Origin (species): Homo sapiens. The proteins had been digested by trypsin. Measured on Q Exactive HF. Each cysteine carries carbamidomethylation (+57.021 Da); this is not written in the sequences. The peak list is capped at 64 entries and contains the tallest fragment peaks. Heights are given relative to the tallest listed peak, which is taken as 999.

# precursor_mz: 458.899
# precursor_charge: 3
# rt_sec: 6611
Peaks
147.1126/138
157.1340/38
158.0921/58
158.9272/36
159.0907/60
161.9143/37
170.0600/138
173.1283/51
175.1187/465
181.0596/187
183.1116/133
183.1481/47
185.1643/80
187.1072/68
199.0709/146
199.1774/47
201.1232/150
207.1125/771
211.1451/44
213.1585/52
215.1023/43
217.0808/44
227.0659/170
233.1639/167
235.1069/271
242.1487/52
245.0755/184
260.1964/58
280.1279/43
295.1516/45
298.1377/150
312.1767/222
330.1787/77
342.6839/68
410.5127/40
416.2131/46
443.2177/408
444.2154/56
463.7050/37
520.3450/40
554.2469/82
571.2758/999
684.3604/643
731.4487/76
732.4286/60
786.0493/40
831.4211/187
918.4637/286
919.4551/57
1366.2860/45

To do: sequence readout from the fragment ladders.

Precursor neutral mass is 1373.675 Da (m/z 458.899, charge state 3+).

y ladder from the C-terminus, baseline water + proton = 19.018:
y1 175.1187: +156.1009 = R
y2 312.1767: +137.0580 = H
y3 443.2177: +131.0410 = M
y4 571.2758: +128.0581 = Q
y5 684.3604: +113.0846 = L/I
y6 831.4211: +147.0607 = F
y7 918.4637: +87.0426 = S
Taking the last y ion from MH+ leaves 456.22 = unidentified residues

Combined: <gap 456.22>SFLQMHR. These steps give only the mass of each gap. Leu and Ile weigh the same, so both are written L.

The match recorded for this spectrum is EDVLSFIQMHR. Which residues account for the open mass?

The gap of 456.22 is EDVL, calculated 456.222.
The whole peptide comes to 1373.676 Da, against 1373.675 measured.

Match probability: 0.99
Peak assignments: y1-NH3+ (158.0921), int(LS-CO) (173.1283), y1+ (175.1187), int(LS-H2O) (183.1116), int(VL-CO) (185.1643), int(DV-CO) (187.1072), int(LS) (201.1232), int(SF-CO) (207.1125), int(VL) (213.1585), int(DV) (215.1023), a2+ (217.0808), b2-H2O+ (227.0659), int(SF) (235.1069), int(IQ) (242.1487), b2+ (245.0755), y2-NH3+ (295.1516), y2+ (312.1767), y5++ (342.6839), y6++ (416.2131), y3+ (443.2177), y4-NH3+ (554.2469), y4+ (571.2758), y5+ (684.3604), y6+ (831.4211), y7+ (918.4637)